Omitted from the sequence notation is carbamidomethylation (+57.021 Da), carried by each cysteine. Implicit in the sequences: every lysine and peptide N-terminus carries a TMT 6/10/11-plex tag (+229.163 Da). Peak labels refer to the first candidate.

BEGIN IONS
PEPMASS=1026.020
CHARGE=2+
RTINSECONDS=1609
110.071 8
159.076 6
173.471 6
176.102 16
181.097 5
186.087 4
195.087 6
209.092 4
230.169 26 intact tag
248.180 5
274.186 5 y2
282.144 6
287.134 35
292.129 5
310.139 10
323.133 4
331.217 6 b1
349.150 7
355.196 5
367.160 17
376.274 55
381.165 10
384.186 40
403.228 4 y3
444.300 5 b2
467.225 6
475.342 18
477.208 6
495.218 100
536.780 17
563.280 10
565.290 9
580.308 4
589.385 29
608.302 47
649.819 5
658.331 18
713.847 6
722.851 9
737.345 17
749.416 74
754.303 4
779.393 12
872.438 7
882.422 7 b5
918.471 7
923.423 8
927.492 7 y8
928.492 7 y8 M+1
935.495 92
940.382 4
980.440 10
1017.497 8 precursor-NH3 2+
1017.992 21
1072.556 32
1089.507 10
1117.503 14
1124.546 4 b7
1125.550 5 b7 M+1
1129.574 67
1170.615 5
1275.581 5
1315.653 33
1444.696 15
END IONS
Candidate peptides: {"TIYCDLEPNVVDEVR": "90%"}
Elemental formula: C86[13C]4H144N21[15N]O30S
Theoretical neutral mass: 2050.0244 Da
Matched intensity: 8%
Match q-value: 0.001
Taxon: Chaetomium thermophilum
Observed mass: 2050.025 Da
Residues whose order the peaks leave open: Y3-D5, L6-E7, P8-D12, V14-R15

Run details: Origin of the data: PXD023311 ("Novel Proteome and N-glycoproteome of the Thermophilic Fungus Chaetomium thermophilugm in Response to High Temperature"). The material is from Thermochaetoides thermophila. Sample conditions: strain: CGMCC 3.17990; material: mycelium; medium: CCM medium; time: 3 days growth; temperature: 30, 50 and 55 °C mixed in one TMT set; fraction: 5. Proteins were cut into peptides with trypsin. Fragmentation: HCD; instrument: Q Exactive Plus.